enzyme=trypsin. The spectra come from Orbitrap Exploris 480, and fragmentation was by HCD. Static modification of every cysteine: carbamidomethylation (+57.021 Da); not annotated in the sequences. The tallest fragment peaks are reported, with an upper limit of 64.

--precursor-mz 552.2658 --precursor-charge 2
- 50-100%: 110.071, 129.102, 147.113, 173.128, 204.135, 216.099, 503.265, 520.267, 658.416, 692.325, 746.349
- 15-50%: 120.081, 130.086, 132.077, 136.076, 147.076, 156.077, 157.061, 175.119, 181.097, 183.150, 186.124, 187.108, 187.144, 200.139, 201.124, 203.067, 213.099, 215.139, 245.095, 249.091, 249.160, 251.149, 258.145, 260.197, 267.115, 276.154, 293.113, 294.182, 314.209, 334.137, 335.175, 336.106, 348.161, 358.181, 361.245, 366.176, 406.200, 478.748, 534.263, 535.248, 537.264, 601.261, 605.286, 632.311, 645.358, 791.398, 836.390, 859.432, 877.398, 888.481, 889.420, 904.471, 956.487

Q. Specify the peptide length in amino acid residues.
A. 10 residues long.

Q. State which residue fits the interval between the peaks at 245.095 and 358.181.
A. They sit 113.086 apart, and that matches leucine or isoleucine (L/I) (residue mass 113.084).

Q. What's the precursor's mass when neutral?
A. 1102.517 Da, which is the difference m/z − 1.00728 multiplied by 2.

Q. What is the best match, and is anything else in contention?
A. M[Oxidation]PINEPAMGK (prob. 99%)

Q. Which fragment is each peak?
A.
129.102  y1-H2O
130.086  y1-NH3
147.113  y1
181.097  b2-CH4SO
186.124  y2-H2O
187.108  y2-NH3
204.135  y2
245.095  b2
294.182  b3-CH4SO
335.175  y3
358.181  b3
478.748  y9(2+)
503.265  y5
520.267  p-CH4SO(2+)
537.264  b5-CH4SO
601.261  b5
632.311  y6
746.349  y7
859.432  y8
956.487  y9